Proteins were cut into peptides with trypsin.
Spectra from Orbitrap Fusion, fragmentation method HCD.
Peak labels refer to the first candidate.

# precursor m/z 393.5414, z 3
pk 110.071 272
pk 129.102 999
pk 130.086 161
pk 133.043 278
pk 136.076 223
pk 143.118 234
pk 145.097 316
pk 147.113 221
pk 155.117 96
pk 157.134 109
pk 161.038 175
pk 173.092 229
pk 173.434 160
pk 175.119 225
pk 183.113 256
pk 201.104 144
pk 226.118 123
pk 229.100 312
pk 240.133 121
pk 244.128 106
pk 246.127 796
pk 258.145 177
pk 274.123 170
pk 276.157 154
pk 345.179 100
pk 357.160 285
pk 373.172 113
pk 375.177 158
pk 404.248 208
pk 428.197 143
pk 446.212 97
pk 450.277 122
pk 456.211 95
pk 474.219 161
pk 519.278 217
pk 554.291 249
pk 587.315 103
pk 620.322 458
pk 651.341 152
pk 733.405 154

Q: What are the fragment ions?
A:
m/z 129.102: y1-18
m/z 130.086: y1-17
m/z 133.043: a1
m/z 145.097: TA-28 internal
m/z 147.113: y1
m/z 173.092: TA internal
m/z 244.128: DK internal
m/z 246.127: a2
m/z 258.145: y2-18
m/z 274.123: b2
m/z 276.157: y2
m/z 345.179: TDK internal
m/z 357.160: b3-18
m/z 373.172: DKE internal
m/z 375.177: b3
m/z 404.248: y3
m/z 428.197: b4-18
m/z 446.212: b4
m/z 474.219: TDKE internal
m/z 519.278: y4
m/z 620.322: y5
m/z 733.405: y6

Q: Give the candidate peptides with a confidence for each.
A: C[+57.0215]ITAITDKEK
Conf.: 0.99

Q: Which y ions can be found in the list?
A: y1, y2, y3, y4, y5 and y6.